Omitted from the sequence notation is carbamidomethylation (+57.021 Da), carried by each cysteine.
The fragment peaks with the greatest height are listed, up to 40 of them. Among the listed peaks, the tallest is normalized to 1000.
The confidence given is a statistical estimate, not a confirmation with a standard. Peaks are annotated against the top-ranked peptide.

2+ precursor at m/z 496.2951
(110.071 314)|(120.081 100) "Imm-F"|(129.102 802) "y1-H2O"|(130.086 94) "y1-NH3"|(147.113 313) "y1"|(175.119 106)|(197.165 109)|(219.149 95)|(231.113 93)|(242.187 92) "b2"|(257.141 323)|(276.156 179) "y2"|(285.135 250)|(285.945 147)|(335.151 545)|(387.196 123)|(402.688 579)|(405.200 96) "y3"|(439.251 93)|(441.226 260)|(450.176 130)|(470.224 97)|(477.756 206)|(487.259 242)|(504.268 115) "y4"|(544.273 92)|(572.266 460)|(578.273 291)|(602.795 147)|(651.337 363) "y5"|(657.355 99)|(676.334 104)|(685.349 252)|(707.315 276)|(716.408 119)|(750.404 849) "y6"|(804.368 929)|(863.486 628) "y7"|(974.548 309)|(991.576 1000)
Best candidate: KLVFVEEK (0.99)
PTMs: none; Molecular formula: C47H78N10O13; Precursor error: +0.7 ppm; Backbone bonds with an ion: 7 of 7; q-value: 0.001; Organism: Mus musculus; Order not fixed by the main ion series: none

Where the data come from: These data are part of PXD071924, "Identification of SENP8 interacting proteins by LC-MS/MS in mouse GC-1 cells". The sample was prepared from Mus musculus. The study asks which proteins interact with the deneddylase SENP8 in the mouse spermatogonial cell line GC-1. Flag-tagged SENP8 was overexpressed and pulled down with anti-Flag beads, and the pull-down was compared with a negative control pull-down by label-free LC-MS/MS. The sample: strain: GC-1 spermatogonial cell line; material: cell lysate; genotype: Flag-SENP8 overexpression; extract: anti-Flag immunoprecipitation, in-gel digest. The digest was prepared with trypsin. The experiment used Orbitrap Fusion Lumos as its mass spectrometer. Fragment peaks have been charge-reduced to 1+ wherever their charge could be determined.